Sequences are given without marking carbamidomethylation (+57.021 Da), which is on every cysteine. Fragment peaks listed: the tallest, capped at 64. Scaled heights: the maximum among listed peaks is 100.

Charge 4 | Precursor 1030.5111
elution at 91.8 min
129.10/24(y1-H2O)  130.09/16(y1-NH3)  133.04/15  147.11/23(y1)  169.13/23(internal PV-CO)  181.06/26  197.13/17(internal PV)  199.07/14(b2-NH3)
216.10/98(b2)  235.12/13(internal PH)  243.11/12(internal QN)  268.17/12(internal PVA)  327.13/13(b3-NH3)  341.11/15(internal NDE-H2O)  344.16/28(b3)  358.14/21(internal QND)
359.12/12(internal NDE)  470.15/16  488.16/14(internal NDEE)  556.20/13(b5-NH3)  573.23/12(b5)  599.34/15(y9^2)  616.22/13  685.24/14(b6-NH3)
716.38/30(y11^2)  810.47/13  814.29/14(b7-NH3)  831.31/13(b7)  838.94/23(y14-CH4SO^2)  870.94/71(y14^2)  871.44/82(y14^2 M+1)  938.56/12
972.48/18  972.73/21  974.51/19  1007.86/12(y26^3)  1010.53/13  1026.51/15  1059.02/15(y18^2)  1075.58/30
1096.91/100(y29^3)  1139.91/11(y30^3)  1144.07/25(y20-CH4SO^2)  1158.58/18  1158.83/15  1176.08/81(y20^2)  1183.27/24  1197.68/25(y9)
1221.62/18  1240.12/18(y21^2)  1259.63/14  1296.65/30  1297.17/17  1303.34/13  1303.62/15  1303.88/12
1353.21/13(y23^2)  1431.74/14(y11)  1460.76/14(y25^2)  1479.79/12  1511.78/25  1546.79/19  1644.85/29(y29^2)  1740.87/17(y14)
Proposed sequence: SQQNDEEPVATSQLLKPHTTSSPPDM(+15.99)SPFFLRQYVK
Confidence in the match: 90%
Modifications: oxidation on M26
Molecular formula: C181H280N48O60S
Monoisotopic mass: 4118.0055 Da
Precursor error: +2.4 ppm
Residues whose order the peaks leave open: S1-Q2, N4-D5, P8-A10, S12-Q13, P17-H18, T19-S22, P23-D25, M26-S27, P28-V35

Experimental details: The digesting enzyme was trypsin. Setup: Orbitrap Exploris 480, HCD.